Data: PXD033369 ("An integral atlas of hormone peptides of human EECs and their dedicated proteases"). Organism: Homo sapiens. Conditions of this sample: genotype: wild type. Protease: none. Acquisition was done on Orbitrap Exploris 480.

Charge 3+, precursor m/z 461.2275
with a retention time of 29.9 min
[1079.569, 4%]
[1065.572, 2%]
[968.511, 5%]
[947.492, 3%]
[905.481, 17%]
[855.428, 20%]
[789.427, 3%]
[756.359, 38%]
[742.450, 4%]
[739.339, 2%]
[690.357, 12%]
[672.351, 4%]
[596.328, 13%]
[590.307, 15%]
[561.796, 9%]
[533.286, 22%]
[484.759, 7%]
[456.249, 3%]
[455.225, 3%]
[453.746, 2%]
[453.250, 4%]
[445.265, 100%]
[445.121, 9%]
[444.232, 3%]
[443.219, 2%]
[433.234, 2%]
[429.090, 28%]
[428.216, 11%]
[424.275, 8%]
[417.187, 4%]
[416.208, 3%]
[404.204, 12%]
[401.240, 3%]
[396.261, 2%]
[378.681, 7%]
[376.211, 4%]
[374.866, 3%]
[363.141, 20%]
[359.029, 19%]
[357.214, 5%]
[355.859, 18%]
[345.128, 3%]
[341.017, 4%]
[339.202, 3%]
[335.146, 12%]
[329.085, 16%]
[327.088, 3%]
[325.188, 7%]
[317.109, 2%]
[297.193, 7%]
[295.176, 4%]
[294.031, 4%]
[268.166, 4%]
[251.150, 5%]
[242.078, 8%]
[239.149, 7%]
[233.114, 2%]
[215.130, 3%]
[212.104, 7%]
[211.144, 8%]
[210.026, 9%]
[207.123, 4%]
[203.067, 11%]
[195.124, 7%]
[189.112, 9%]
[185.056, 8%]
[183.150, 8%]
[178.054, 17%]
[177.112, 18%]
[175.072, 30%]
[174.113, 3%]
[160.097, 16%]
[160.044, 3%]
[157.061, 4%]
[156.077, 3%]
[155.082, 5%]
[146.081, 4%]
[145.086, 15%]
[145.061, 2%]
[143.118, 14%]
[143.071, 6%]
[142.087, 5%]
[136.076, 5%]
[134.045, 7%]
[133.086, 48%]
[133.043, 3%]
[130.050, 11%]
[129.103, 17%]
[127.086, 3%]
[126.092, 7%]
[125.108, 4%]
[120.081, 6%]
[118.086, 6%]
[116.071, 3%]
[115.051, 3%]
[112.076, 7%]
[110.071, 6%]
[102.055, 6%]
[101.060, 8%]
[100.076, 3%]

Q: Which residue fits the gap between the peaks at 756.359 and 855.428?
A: Peak-to-peak difference 99.069; matches valine (V), residue mass 99.068.

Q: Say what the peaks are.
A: {"110.07": "imm. H", "133.04": "imm. C(cam)", "175.07": "a2", "185.06": "b2-H2O", "203.07": "b2", "212.10": "internal GGP", "242.08": "b3-H2O", "268.17": "internal GPL", "317.11": "b4", "325.19": "internal GGPL", "374.87": "y10+++", "378.68": "y6++", "424.28": "y3", "428.22": "y7++", "455.23": "precursor-H2O+++", "484.76": "y8++", "533.29": "y9++", "561.80": "y10++", "590.31": "y11++", "596.33": "y5", "739.34": "y6-NH3", "756.36": "y6", "855.43": "y7", "968.51": "y8", "1065.57": "y9"}

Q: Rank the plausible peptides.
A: DSGGPLVC(cam)GDHLR-(amid)
Confidence: confident, 99%
Also possible: none